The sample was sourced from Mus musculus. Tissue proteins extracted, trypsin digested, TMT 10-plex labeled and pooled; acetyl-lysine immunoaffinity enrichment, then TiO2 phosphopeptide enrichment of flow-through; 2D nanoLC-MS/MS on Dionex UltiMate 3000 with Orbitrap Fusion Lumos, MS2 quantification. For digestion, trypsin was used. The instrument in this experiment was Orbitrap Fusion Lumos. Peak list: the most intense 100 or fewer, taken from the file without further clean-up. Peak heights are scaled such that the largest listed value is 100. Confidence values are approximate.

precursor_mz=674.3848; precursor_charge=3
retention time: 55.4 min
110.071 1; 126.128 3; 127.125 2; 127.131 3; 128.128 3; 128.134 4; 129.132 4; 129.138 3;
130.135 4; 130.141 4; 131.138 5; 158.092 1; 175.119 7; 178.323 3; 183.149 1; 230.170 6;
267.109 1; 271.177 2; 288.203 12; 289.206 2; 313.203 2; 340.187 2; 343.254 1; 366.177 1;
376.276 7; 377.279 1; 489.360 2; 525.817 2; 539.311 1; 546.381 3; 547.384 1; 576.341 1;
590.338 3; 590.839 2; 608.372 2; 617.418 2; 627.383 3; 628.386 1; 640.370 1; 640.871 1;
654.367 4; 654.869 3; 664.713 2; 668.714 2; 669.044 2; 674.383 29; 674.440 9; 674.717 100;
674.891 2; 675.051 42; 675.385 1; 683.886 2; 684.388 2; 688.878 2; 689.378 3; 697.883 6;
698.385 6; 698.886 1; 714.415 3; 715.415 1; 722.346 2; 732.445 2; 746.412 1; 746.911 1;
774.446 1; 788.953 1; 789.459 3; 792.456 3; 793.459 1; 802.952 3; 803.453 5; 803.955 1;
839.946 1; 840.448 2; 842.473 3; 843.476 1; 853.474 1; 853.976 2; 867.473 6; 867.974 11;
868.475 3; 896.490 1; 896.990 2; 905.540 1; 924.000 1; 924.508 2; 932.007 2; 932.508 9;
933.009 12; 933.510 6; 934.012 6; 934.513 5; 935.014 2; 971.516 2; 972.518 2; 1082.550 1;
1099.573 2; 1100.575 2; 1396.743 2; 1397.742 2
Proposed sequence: (tmt)-LGS(-h2o)RPSIQEQSPLELR
Match confidence: highly likely, 85%
Next best: -
Chemical formula: C85[13C]4H150N25[15N]O27
Monoisotopic mass: 2020.1268 Da
Mass error: +2.8 ppm
Intensity explained: 45%
Backbone bonds with an ion: 11 of 15
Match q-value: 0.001
Measured neutral mass: 2020.133 Da
Ions assigned: reporter ion 126.128 | reporter ion 127.125 | reporter ion 127.131 | reporter ion 128.128 | reporter ion 128.134 | reporter ion 129.132 | reporter ion 129.138 | reporter ion 130.135 | reporter ion 130.141 | reporter ion 131.138 | y1-17 158.092 | y1 175.119 | tag ion 230.170 | y2-17 271.177 | y2 288.203 | y2 M+1 289.206 | b4^2 313.203 | internal PLE 340.187 | b1 343.254 | b8^2 525.817 | b9^2 590.338 | b9^2 M+1 590.839 | b4-17 608.372 | y5 627.383 | y5 M+1 628.386 | b10^2 654.367 | b10^2 M+1 654.869 | parent-17^3 668.714 | parent-17^3 M+1 669.044 | parent^3 674.383 | b11-18^2 688.878 | b11-18^2 M+1 689.378 | b11^2 697.883 | b11^2 M+1 698.385 | b11^2 M+2 698.886 | y6 714.415 | y6 M+1 715.415 | b12^2 746.412 | b12^2 M+1 746.911 | b6-17 792.456 | b6-17 M+1 793.459 | b13^2 802.952 | b13^2 M+1 803.453 | b13^2 M+2 803.955 | y15^2 839.946 | y15^2 M+1 840.448 | y7 842.473 | y7 M+1 843.476 | b14^2 867.473 | b14^2 M+1 867.974 | b14^2 M+2 868.475 | b7-17 905.540 | y8 971.516 | y8 M+1 972.518 | y9-17 1082.550 | y9 1099.573 | y9 M+1 1100.575 | y12 1396.743 | y12 M+1 1397.742